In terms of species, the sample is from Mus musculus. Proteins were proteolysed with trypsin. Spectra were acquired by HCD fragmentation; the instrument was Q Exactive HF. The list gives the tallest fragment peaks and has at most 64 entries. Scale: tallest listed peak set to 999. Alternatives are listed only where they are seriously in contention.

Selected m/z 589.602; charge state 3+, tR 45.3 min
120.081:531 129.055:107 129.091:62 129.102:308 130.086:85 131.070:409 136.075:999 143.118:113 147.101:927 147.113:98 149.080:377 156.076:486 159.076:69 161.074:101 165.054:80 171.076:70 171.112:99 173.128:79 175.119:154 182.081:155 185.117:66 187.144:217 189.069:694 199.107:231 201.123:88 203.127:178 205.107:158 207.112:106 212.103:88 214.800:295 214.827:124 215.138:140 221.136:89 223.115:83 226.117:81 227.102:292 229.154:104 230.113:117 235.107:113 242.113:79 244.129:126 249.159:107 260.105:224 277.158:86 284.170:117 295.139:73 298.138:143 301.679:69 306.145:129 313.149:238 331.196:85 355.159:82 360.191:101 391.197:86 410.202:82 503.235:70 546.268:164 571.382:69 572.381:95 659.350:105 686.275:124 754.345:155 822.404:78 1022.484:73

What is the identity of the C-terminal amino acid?
H, that is, histidine.

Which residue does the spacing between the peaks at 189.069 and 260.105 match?
gap=71.036; residue=alanine (A); residue mass=71.037

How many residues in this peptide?
Its length is 16 residues.

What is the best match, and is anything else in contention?
MGAPEAGMAEYLFDKH (near certain)

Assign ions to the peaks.
156.076 is y1 | 284.170 is y2 | 546.268 is y4 | 659.350 is y5 | 822.404 is y6 | 1022.484 is y8 | 754.345 is y13^2 | 189.069 is b2 | 260.105 is b3 | 503.235 is y8-17^2 | 161.074 is a2 | 226.117 is internal GAP | 298.138 is internal APE | 355.159 is internal GAPE | 391.197 is internal FDK | 120.081 is imm. F | 136.075 is imm. Y

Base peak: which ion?
m/z 136.075 is assigned as imm. Y, that is, the immonium ion of tyrosine.

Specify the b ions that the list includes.
b2 and b3.

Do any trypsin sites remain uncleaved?
1 found, after K15.

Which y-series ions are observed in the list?
y1, y2, y4, y5, y6, y8 and y13.